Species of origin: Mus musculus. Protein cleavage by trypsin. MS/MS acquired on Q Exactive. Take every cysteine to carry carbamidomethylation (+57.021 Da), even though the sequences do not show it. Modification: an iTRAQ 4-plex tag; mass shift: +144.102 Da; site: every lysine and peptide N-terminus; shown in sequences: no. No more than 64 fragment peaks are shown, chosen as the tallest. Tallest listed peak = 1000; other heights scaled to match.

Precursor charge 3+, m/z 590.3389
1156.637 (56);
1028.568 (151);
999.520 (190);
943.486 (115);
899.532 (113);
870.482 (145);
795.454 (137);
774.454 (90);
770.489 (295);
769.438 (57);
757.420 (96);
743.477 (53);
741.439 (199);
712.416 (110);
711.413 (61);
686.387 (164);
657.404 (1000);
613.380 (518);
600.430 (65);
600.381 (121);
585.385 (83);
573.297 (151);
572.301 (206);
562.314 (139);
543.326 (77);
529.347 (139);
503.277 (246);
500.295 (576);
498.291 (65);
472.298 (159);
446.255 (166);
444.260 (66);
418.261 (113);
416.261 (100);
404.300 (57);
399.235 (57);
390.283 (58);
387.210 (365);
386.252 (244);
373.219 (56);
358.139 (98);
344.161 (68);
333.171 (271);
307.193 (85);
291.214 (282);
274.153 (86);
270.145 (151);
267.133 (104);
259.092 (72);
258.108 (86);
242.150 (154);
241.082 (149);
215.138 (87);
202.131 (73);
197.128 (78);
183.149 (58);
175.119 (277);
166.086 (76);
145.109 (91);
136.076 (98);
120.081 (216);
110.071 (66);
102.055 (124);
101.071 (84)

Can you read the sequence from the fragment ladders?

Precursor at m/z 590.3389 and 3+, hence neutral mass 1767.995 Da.

y ladder as read from the C-terminus, with water plus a proton (19.018) as the base:
y1 175.119: +156.101 = R
y3 416.261: +241.142 = tentatively L/I + Q, order unknown
y4 529.347: +113.086 = L/I
y5 600.381: +71.034 = A
y6 657.404: +57.023 = G
y7 770.489: +113.085 = L/I
y8 899.532: +129.043 = E
y9 1028.568: +129.036 = E
y10 1156.637: +128.069 = Q
MH+ exceeds the last y ion by 612.37, corresponding to residues left unassigned

In the b series, reading runs from the N-terminus and begins at a proton (1.007):
b2 387.210: +386.203 = tentatively N + Q, after taking off the terminal +144.10, order unknown
b3 500.295: +113.085 = L/I
b4 613.380: +113.085 = L/I
b5 741.439: +128.059 = Q
b6 870.482: +129.043 = E
b7 999.520: +129.038 = E

These steps get as far as <386.203>LLQEELGAL<241.142>R, leaving the gaps open. Leu and Ile weigh the same, so both are written L.

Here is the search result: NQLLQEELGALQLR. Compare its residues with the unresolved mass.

(itraq4)-NQ accounts for the 386.203 gap (calc. 386.204).
QL accounts for the 241.142 gap (calc. 241.143).
The peptide's calculated mass is 1767.996 Da.

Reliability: 99%
Peak assignments: 101.071 imm. Q; 102.055 imm. E; 145.109 tag ion; 175.119 y1; 241.082 EE-H2O internal; 242.150 QL internal; 258.108 QE internal; 259.092 EE internal; 387.210 b2; 399.235 y3-NH3; 416.261 y3; 472.298 a3; 500.295 b3; 529.347 y4; 585.385 a4; 600.381 y5; 613.380 b4; 657.404 y6; 741.439 b5; 770.489 y7; 870.482 b6; 899.532 y8; 999.520 b7; 1028.568 y9; 1156.637 y10